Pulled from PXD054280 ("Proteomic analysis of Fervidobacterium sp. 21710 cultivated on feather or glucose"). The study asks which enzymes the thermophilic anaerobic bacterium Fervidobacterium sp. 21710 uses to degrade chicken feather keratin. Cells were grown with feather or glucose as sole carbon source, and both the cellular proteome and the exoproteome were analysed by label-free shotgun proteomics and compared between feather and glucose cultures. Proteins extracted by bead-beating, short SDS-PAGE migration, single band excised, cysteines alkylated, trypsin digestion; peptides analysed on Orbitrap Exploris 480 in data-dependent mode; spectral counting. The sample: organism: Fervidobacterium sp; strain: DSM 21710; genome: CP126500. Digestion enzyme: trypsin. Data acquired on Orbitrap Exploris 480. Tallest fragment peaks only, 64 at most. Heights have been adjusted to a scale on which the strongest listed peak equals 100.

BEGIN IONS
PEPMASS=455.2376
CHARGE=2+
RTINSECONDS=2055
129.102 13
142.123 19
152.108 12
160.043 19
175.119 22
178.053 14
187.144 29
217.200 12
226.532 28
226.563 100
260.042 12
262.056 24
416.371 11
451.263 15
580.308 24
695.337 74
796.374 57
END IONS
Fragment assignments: y(1) = 175.119; a(2) = 187.144; y(3) = 451.263; y(4) = 580.308; y(5) = 695.337; y(6) = 796.374
Proposed peptide: LTDEYLR, 0.90
Calculated monoisotopic mass: 908.4603 Da
Mass error: +0.3 ppm
Matched intensity: 46%
Bonds covered: 5 of 6
Measured neutral mass: 908.461 Da
Stretches of unproven order: Y5-L6